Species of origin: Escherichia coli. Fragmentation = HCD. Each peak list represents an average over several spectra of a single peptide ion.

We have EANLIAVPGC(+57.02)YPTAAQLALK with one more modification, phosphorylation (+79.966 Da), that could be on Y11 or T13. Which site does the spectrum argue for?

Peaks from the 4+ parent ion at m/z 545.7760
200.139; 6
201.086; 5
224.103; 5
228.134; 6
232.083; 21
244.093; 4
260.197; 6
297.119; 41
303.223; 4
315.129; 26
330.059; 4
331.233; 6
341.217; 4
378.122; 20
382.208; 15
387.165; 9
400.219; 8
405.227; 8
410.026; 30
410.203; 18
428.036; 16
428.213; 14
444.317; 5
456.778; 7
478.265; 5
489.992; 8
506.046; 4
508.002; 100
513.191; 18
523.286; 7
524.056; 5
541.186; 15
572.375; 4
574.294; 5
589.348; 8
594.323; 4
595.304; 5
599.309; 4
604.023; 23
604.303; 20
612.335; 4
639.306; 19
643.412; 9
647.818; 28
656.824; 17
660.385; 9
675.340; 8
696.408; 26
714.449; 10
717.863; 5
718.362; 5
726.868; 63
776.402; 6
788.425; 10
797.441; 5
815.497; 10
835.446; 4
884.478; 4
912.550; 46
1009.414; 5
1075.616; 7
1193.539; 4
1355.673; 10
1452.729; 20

y9 2+ at 456.778, y8 at 815.497 and y9 at 912.550: consistent with Y11, not with T13. The site is Y11, and the peptide is written EANLIAVPGC(+57.02)Y(+79.97)PTAAQLALK.

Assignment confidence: confident
Marked peaks: 201.086 b2, 260.197 y2, 297.119 b3-H2O, 315.129 b3, 331.233 y3, 341.217 int(NLI), 400.219 a4, 410.203 b4-H2O, 428.213 b4, 444.317 y4, 456.778 y9 2+, 523.286 b5-H2O, 572.375 y5, 594.323 b6-H2O, 595.304 b6-NH3, 612.335 b6, 643.412 y6, 714.449 y7, 815.497 y8, 912.550 y9